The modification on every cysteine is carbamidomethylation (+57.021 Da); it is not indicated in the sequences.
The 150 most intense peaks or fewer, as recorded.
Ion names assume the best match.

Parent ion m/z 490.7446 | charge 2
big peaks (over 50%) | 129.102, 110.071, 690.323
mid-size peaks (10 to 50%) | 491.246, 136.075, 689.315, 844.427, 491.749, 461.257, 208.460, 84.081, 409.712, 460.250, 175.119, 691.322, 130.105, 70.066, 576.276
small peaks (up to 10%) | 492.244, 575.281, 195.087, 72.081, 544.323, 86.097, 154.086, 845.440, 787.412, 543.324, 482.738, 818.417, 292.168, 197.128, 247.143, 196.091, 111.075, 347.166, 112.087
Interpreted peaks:
- 175.119: y1 +R
- 347.166: y3 +GD
- 460.250: y4 +L
- 575.281: y5 +D
- 689.315: y6 +N
- 292.168: b2 +YK
- 84.081: imm. K-NH3
- 86.097: imm. L/I
- 112.087: imm. R-NH3
- 136.075: imm. Y
Proposed sequence: YKNDLGDR
Probability correct: 99%
Also possible: none close
Mods: none; Elemental formula: C41H65N13O15; Calculated monoisotopic mass: 979.4723 Da; Share of listed intensity explained: 21%; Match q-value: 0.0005; From protein: Oligopeptide/dipeptide ABC transporter periplasmic protein (RAM_42085, A0A9R0UDA5); Residues whose order the peaks leave open: Y1-K2, G6-D7

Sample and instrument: Species: Amycolatopsis mediterranei S699. Experimental condition: material: cells. Digestion of the proteins employed trypsin. Recorded on Q Exactive.